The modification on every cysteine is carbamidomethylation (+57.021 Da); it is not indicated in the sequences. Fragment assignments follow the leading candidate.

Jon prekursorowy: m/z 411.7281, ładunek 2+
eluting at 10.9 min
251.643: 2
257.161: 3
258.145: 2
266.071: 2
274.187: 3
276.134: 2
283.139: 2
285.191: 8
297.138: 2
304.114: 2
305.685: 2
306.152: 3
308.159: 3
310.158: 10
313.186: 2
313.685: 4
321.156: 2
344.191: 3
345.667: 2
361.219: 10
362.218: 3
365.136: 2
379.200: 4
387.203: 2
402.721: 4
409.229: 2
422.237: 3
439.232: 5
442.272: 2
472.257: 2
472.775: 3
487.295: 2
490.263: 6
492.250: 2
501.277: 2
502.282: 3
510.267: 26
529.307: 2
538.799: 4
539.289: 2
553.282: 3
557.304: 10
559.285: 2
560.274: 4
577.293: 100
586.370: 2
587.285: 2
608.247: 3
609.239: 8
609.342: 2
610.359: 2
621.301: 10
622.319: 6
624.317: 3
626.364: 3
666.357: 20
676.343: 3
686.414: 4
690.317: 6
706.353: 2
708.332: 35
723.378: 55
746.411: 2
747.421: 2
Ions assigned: 622.32 [y5] | 723.38 [y6] | 577.29 [b5] | 706.35 [y6-17] | 559.29 [b5-18] | 560.27 [b5-17] | 402.72 [precursor-18^2]
Peptide: VTYNVAR
Certainty: 60%
Next best: other [40%]
Measured neutral mass: 821.442 Da

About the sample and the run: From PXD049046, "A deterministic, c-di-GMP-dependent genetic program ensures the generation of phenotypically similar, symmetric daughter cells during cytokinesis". The sample under study is from Myxococcus xanthus. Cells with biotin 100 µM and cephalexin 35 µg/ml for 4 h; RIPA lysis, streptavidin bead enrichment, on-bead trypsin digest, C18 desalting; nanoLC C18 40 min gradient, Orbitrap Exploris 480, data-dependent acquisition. The sample: material: cells; treatment: biotin 100 µM and cephalexin 35 µg/ml; time: 4 h; medium: 1% CTT liquid medium; extract: streptavidin enrichment of biotinylated proteins, on-bead tryptic digest. Digestion protease: trypsin. The instrument was Orbitrap Exploris 480, and the fragmentation method was HCD.